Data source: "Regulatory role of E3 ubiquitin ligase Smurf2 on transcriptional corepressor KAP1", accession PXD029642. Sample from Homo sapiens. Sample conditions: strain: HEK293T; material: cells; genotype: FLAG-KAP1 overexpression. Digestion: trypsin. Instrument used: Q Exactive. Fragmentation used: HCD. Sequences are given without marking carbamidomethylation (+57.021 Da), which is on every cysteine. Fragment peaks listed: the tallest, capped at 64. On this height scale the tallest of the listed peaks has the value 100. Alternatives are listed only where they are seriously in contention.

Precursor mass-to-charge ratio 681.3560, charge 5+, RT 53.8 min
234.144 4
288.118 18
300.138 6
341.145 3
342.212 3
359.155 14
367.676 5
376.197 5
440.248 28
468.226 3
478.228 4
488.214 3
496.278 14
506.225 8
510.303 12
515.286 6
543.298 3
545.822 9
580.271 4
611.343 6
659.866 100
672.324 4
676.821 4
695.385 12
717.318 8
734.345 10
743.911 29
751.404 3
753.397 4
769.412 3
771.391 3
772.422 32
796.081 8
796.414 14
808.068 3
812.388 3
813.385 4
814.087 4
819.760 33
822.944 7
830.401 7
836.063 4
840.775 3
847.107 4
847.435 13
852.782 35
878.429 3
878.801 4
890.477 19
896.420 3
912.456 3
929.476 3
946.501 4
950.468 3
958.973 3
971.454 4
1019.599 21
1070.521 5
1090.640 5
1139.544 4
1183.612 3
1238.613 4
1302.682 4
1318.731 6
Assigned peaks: 234.14 is y2, 1019.60 is y10, 510.30 is y10(2+), 1090.64 is y11, 545.82 is y11(2+), 611.34 is y12(2+), 1318.73 is y13, 659.87 is y13(2+), 440.25 is y13(3+), 695.39 is y14(2+), 743.91 is y15(2+), 496.28 is y15(3+), 772.42 is y16(2+), 515.29 is y16(3+), 822.94 is y17(2+), 796.08 is y24(3+), 819.76 is y25(3+), 852.78 is y26(3+), 890.48 is y27(3+), 288.12 is b3, 359.16 is b4, 506.23 is b5, 734.35 is b7, 367.68 is b7(2+), 847.44 is b8, 946.50 is b9, 1302.68 is b12, 958.97 is b19(2+), 341.15 is b4-18, 488.21 is b5-18, 717.32 is b7-17, 830.40 is b8-17, 929.48 is b9-17, 950.47 is b19-17(2+), 478.23 is a5, 300.14 is internal-APM, 342.21 is internal-GK(+43.01)I, 376.20 is internal-FGK(+43.01), 468.23 is internal-PAPMA, 796.41 is y24(3+) iso1
Candidate: SAEAFGK(+43.01)IVAERPGTNSTGPAPMAPPRAPGPLSK (0.90)
Matched intensity: 86% | Bonds covered: 17 of 33 | Protein: Transcription intermediary factor 1-beta (TRIM28, Q13263) | Species: Homo sapiens